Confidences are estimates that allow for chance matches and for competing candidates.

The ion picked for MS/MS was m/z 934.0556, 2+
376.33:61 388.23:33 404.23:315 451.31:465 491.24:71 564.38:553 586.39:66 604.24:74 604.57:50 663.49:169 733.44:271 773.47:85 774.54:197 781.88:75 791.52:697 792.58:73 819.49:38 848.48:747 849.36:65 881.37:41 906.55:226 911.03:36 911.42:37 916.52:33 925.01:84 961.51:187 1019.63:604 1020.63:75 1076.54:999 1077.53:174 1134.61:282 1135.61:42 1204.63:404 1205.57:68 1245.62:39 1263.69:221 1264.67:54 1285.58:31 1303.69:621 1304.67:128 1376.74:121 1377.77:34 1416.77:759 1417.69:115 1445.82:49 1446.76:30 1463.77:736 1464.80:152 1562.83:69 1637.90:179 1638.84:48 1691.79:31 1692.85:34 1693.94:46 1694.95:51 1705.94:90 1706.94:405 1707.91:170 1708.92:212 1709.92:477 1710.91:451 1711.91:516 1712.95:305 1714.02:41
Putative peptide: [+304.2071]-VSLEDLDQVLK[+304.2071]
Confidence in the match: near certain
PTMs: a TMTpro tag on the N-terminus and a TMTpro tag on K11 | Backbone bonds with an ion: 10 of 10 | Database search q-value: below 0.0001 | Protein match: Translation initiation factor IF-2 (infB, A0A291QGN2) | Protein positions: 395-405 | Neutral mass: 1866.097 Da
Explained peaks: 451.31 y1, 564.38 y2, 663.49 y3, 791.52 y4, 906.55 y5, 1019.63 y6, 1134.61 y7, 1263.69 y8, 1376.74 y9, 1463.77 y10, 404.23 b1, 491.24 b2, 604.24 b3, 733.44 b4, 848.48 b5, 961.51 b6, 1076.54 b7, 1204.63 b8, 1303.69 b9, 1416.77 b10, 773.47 y4-H2O, 774.54 y4-NH3, 1245.62 y8-H2O, 1445.82 y10-H2O, 586.39 b3-H2O, 1285.58 b9-H2O, 376.33 a1, 925.01 parent-H2O++, 792.58 y4 13C, 849.36 b5 13C, 1020.63 y6 13C, 1077.53 b7 13C, 1135.61 y7 13C, 1205.57 b8 13C, 1264.67 y8 13C, 1304.67 b9 13C, 1377.77 y9 13C, 1417.69 b10 13C, 1464.80 y10 13C

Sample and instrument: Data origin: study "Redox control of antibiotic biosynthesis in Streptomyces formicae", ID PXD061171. The sample was taken from Streptomyces formicae. Sample conditions: material: whole-cell biomass; medium: SFM agar; time: 5 days growth. Digestion protease: trypsin. Fragmentation by CID; spectra measured on Orbitrap Eclipse. Low-resolution MS/MS; allow 0.5 m/z on fragment masses.